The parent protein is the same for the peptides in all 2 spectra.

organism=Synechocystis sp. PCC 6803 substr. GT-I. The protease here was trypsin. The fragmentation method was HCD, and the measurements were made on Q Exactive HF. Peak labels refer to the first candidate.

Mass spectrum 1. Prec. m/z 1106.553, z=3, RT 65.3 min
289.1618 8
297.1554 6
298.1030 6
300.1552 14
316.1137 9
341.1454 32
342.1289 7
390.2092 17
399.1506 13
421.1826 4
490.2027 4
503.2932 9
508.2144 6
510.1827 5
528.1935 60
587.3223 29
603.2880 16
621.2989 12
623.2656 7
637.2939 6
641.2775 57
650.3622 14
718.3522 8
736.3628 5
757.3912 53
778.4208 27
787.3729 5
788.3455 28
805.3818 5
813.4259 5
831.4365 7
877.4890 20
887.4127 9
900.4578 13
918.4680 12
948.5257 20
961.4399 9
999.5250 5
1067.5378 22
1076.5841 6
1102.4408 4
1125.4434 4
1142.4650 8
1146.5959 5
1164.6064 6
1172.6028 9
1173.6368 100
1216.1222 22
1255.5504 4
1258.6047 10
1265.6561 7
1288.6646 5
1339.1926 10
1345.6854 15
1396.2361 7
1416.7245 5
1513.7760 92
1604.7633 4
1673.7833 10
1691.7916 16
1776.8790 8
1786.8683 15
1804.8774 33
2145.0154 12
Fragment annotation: 289.16 (y3), 297.16 (PQA internal), 298.10 (EGE-18 internal), 300.16 (GEL internal), 316.11 (EGE internal), 341.15 (DPQ internal), 342.13 (b3), 390.21 (y4), 399.15 (b4), 421.18 (PHDA internal), 503.29 (y5), 508.21 (PHDAS internal), 510.18 (b5-18), 528.19 (b5), 587.32 (y11^2), 621.30 (PHDASI internal), 623.27 (b6-18), 641.28 (b6), 650.36 (y6), 757.39 (y15^2), 778.42 (y7), 788.35 (b7), 877.49 (y8), 887.41 (b8), 948.53 (y9), 1067.54 (y21^2), 1076.58 (y10), 1172.60 (y23^2), 1173.64 (y11), 1216.12 (y24^2), 1265.66 (y25^2), 1288.66 (y12), 1339.19 (y26^2), 1345.69 (y13), 1416.72 (y14), 1513.78 (y15), 1604.76 (b15), 1673.78 (b16-18), 1691.79 (b16), 1776.88 (a17), 1786.87 (b17-18), 1804.88 (b17), 2145.02 (b21)
Call: [Gln->pyro-Glu]-QTEGELFVSPIPHDASIPAGDPQAVQFITGGR (99%)

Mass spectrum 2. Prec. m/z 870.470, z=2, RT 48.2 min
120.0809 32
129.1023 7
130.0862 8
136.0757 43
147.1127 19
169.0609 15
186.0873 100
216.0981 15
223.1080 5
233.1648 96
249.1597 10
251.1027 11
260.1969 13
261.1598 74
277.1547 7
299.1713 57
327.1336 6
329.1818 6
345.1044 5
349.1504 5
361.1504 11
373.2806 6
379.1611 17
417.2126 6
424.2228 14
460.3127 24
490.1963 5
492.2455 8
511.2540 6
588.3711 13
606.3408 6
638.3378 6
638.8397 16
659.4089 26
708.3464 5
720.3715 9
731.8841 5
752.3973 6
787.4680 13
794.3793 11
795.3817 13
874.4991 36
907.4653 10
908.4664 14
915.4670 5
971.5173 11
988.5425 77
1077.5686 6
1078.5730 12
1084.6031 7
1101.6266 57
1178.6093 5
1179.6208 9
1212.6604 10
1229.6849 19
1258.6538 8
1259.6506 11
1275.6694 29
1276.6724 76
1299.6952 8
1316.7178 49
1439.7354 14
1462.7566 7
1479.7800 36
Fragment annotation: 120.08 (imm F), 129.10 (y1-18), 130.09 (y1-17), 136.08 (imm Y), 147.11 (y1), 216.10 (SQ internal), 223.11 (YS-28 internal), 233.16 (a2), 249.16 (IY-28 internal), 251.10 (YS internal), 260.20 (y2), 261.16 (b2), 277.15 (IY internal), 329.18 (SQL internal), 361.15 (YSQ-18 internal), 373.28 (y3), 379.16 (YSQ internal), 424.22 (b3), 460.31 (y4), 492.25 (IYSQ internal), 511.25 (b4), 588.37 (y5), 606.34 (y11-18^2), 659.41 (y6), 731.88 (y13-17^2), 752.40 (b6), 787.47 (y7), 874.50 (y8), 971.52 (y9-17), 988.54 (y9), 1084.60 (y10-17), 1101.63 (y10), 1212.66 (y11-17), 1229.68 (y11), 1299.70 (y12-17), 1316.72 (y12), 1479.78 (y13)
Call: FIYSQLNSQAQSLIK (99%)
Likely also present: GQIYPTGLLSNNNAFK/2 at m/z 868.95, with 186.09 (b2), 299.17 (b3), 794.38 (y7), 907.47 (y8), 1077.57 (y10), 1178.61 (y11), 1275.67 (y12)

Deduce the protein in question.
C4-dicarboxylase binding protein (dctP, P73589).

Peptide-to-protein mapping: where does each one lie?
QTEGELFVSPIPHDASIPAGDPQAVQFITGGR (82-113), FIYSQLNSQAQSLIK (343-357).

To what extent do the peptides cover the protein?
Residue count: 47 covered of 369 total (13%).